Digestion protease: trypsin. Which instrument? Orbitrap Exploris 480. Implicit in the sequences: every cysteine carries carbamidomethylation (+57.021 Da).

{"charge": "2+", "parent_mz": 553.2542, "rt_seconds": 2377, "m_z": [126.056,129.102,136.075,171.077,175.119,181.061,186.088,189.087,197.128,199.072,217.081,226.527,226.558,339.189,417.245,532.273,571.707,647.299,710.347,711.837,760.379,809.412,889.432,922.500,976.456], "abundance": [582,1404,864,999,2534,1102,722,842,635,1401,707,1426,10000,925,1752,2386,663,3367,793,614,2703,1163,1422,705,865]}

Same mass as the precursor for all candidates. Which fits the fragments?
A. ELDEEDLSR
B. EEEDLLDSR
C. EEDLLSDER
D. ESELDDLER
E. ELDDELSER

The answer is D. Matching the b and y ions to the spectrum gives 2 for A, 2 for B, 2 for C, 8 for D and 2 for E.

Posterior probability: 99%
Fragment assignments: [(175.12, "y1 +R"), (417.25, "y3 +LE"), (532.27, "y4 +D"), (647.30, "y5 +D"), (760.38, "y6 +L"), (889.43, "y7 +E"), (976.46, "y8 +S"), (217.08, "b2 +ES"), (199.07, "b2-H2O"), (189.09, "a2")]